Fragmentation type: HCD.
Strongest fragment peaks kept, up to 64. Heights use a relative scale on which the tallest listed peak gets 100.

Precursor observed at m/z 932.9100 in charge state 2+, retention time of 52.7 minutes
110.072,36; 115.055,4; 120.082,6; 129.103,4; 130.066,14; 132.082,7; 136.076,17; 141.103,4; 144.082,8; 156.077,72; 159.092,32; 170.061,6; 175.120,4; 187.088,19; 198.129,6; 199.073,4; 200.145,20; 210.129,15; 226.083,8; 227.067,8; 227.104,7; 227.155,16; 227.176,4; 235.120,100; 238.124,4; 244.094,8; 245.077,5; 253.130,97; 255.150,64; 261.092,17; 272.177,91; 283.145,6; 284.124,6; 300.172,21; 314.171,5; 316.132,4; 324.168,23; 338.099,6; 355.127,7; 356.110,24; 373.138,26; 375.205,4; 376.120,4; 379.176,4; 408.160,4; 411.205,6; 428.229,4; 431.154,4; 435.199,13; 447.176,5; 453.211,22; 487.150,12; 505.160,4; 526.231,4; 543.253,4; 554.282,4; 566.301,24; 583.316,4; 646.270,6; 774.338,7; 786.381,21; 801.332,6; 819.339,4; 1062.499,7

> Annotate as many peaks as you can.
y_1 +H: 156.077
y_2 +P: 253.130
y_3 +A: 324.168
y_4 +E: 453.211
y_5 +I: 566.301
y_7 +GY: 786.381
y_9 +EF: 1062.499
b_2 +WI: 300.172
b_3 +Q: 428.229
y_2-H2O: 235.120
y_4-H2O: 435.199
y_13-H2O^2+: 774.338
b_3-NH3: 411.205
b_4-NH3: 526.231
a_2: 272.177
int DE-H2O: 227.067
int QD: 244.094
int DE: 245.077
int EM: 261.092
int IEA: 314.171
int QDE-H2O: 355.127
int QDE: 373.138
int DEM: 376.120
int MEF: 408.160
int DEME: 505.160
immonium H: 110.072
immonium F: 120.082
immonium Y: 136.076
immonium W: 159.092

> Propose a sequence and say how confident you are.
WIQDEMEFGYIEAPH
Posterior probability: 0.90

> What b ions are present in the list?
b2 and b3.

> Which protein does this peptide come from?
Protein-arginine deiminase type-1 (PADI1, Q9ULC6), residues 349 to 363.